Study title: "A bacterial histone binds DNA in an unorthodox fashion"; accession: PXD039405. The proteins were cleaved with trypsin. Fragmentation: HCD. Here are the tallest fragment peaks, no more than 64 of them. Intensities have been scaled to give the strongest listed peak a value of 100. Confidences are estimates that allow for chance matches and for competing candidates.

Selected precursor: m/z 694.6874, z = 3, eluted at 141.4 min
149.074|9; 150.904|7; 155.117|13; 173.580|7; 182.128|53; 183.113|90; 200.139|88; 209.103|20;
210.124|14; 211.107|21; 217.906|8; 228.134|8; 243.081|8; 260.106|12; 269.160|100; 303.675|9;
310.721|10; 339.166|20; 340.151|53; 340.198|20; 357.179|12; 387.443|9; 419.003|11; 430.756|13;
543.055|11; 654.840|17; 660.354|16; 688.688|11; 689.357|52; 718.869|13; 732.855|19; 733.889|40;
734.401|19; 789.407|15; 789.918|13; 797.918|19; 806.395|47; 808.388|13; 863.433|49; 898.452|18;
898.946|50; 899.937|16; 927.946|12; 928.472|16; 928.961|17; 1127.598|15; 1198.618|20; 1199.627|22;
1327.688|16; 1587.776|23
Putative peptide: QVEMQFSSFLREFIAHI
Certainty: very likely, 90%
Chemical formula: C96H144N24O26S | Precursor error: -0.0 ppm | Share of listed intensity explained: 56% | Backbone bonds with an ion: 7 of 16 | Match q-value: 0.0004 | From protein: Purine nucleoside phosphorylase (B9G79_00440, A0A1Z3N3T5) | Residues the ladder does not order: Q1-V2, S7-I14, H16-I17
Annotated peaks:
y2+	269.160
a2+	200.139
b3-NH3+	340.151
b15-NH3++	898.946
y14++	863.433
b13-H2O++	806.395
y12++	733.889
b2-NH3+	211.107
b3-H2O+	339.166
y3+	340.198
internal AH	209.103
y13++	797.918
b12-H2O++	732.855
b15-H2O++	898.452
y11++	660.354
y13-NH3++	789.407
b2-H2O+	210.124
internal MQ	260.106
b3+	357.179
y15++	927.946
p-H2O+++	688.688
b2+	228.134